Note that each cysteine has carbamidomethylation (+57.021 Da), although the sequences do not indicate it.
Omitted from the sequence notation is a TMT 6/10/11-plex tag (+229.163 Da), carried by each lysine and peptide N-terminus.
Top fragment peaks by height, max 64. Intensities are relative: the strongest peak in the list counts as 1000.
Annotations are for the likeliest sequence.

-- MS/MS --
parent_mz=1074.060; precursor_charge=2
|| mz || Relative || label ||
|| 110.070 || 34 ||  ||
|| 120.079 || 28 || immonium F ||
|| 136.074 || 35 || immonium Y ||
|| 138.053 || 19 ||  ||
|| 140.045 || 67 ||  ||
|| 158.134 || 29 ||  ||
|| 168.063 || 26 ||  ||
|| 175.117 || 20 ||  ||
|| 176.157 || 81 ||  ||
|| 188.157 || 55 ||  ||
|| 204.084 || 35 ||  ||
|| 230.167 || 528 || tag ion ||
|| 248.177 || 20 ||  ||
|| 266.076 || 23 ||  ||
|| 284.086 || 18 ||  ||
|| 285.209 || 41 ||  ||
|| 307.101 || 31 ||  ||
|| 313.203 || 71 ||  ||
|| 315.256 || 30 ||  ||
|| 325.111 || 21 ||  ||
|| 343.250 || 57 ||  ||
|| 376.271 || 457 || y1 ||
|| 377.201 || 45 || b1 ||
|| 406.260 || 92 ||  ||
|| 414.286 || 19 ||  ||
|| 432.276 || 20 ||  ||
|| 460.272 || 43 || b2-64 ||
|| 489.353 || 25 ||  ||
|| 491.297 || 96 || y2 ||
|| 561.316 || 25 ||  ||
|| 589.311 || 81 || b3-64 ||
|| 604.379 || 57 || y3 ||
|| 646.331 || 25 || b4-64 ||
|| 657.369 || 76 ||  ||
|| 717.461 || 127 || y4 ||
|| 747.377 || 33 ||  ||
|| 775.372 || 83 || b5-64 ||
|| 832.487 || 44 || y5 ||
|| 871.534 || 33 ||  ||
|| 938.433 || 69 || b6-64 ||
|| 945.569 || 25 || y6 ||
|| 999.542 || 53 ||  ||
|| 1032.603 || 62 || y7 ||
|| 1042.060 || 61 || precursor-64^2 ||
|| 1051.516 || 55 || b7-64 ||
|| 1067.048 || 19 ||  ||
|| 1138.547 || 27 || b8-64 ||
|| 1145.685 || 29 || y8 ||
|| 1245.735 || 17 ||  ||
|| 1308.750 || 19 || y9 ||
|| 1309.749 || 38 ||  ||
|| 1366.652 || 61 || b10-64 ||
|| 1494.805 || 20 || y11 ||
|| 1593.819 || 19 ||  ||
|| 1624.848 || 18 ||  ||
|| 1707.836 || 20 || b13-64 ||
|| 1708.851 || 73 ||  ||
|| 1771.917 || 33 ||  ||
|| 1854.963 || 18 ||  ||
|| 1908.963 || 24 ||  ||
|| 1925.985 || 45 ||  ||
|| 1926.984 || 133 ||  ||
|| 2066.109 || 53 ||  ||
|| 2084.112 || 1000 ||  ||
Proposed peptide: M(+15.99)FEGEYLSLDLLDK
Chance of being right: 99%
Mods: oxidation on M1
Molecular formula: C92[13C]8H157N17[15N]2O30S
Calculated monoisotopic mass: 2146.1274 Da
Protein: protein-ribulosamine 3-kinase (NEMVEDRAFT_v1g166358, A7S4K9)
Organism: Nematostella vectensis
Residues the ladder does not order: F2-E3, G4-E5

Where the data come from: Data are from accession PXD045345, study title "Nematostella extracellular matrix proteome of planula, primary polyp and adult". The biological source of the sample is Nematostella vectensis. Recorded for this sample: material: decellularized mesoglea (extracellular matrix). Proteins were proteolysed with trypsin. MS instrument: Q Exactive.